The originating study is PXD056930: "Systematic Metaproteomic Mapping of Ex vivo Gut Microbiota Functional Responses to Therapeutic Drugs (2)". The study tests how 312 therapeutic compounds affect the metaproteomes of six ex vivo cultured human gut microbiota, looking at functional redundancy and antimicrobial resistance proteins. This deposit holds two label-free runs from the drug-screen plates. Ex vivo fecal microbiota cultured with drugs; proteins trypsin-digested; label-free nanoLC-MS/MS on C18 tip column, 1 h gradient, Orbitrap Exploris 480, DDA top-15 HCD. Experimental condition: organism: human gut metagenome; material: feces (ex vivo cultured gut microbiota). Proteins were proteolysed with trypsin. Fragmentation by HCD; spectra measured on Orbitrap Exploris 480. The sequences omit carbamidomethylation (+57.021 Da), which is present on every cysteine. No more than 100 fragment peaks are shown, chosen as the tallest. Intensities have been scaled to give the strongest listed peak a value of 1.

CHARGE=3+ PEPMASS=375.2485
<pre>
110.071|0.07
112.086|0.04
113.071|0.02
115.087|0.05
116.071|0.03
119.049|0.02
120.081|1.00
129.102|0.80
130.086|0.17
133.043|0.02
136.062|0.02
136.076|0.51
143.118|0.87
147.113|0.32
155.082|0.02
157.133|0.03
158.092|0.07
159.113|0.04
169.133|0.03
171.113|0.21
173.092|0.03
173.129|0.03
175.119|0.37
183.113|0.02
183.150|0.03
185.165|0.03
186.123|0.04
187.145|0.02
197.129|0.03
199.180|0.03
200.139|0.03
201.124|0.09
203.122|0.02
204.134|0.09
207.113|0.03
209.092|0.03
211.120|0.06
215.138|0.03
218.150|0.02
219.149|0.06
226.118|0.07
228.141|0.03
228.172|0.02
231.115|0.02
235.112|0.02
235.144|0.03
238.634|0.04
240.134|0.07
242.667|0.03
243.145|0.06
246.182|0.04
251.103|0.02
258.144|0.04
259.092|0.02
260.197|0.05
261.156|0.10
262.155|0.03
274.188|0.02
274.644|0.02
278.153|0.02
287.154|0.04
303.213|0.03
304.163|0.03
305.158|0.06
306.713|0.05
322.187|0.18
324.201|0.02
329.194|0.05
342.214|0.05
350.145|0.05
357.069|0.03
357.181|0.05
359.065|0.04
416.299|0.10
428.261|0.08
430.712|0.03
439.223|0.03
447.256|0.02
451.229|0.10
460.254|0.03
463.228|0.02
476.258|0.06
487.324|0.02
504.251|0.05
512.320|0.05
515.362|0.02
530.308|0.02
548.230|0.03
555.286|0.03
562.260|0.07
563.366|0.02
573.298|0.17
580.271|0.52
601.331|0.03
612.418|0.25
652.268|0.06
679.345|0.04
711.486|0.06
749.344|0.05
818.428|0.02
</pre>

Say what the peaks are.
175.119 (y1 +R); 303.213 (y2 +K); 416.299 (y3 +L); 515.362 (y4 +V); 612.418 (y5 +P); 306.713 (y5^2); 711.486 (y6 +V); 171.113 (b2 +AV); 512.320 (b5 +NKV); 158.092 (y1-NH3); 200.139 (y3-NH3^2); 143.118 (a2); 342.214 (int. VNK); 112.086 (imm. R-NH3)

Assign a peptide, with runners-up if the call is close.
AVNKVPVLKR (confident, 99%)

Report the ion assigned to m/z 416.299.
The peak at m/z 416.299 is assigned to y3, which represents the last 3 residues (LKR), charge 1+.

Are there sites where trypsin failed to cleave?
Missed cleavages: 2; C-terminal to K4 and K9.